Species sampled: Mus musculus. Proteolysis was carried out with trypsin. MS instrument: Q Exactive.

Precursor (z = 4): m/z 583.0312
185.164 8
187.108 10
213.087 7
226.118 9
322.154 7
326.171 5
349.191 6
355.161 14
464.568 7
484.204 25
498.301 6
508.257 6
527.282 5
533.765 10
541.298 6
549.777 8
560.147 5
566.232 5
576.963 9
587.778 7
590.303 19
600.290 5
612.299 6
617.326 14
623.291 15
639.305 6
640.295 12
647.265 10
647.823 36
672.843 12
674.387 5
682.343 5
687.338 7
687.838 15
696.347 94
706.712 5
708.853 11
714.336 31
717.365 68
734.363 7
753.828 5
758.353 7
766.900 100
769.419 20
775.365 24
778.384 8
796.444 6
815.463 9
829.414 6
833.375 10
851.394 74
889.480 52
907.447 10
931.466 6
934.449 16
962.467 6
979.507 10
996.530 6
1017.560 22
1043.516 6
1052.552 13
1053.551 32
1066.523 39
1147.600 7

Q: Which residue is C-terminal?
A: Lysine, K.

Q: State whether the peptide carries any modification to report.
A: None.

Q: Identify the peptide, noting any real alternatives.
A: YKPQEEYPDLSKHNNHMAK
Estimated confidence: confident, 99%

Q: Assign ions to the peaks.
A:
349.191: y3
600.290: y5
714.336: y6
851.394: y7
1066.523: y9
533.765: y9++
590.303: y10++
647.823: y11++
696.347: y12++
464.568: y12+++
775.365: b6
962.467: y8-NH3
639.305: y11-NH3++
687.338: y12-H2O++
687.838: y12-NH3++
623.291: b10-H2O++
326.171: internal PDL
355.161: internal PQE
484.204: internal PQEE
541.298: internal PDLSK
647.265: internal PQEEY

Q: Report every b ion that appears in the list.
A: b6.

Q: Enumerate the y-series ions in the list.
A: y3, y5, y6, y7, y9, y10, y11 and y12.

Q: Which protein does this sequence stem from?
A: Creatine kinase M-type (Ckm, P07310), residues 14 to 32.